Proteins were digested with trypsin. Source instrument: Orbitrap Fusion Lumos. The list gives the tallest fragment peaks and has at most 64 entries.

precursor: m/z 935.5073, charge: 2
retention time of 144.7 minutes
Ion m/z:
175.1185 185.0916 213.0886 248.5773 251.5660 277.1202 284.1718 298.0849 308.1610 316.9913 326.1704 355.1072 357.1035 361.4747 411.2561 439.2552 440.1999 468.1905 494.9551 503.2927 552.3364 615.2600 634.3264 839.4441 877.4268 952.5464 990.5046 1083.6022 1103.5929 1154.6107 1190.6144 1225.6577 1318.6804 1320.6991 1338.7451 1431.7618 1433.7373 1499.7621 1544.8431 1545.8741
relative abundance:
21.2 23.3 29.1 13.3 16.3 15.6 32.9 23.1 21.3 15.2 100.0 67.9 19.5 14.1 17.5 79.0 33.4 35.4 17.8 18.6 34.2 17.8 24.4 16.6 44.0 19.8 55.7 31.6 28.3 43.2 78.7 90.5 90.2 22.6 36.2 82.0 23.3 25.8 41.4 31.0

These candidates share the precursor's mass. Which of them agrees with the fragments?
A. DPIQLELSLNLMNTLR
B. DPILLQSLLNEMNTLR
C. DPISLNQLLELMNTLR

Answer: B, DPILLQSLLNEMNTLR. How many b and y ions match? 6 for A, 14 for B and 6 for C.

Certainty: firm
Explained peaks: 175.1185: y1; 503.2927: y4; 634.3264: y5; 877.4268: y7; 990.5046: y8; 1103.5929: y9; 1190.6144: y10; 1318.6804: y11; 1431.7618: y12; 1544.8431: y13; 213.0886: b2; 326.1704: b3; 439.2552: b4; 552.3364: b5; 308.1610: b3-H2O; 185.0916: a2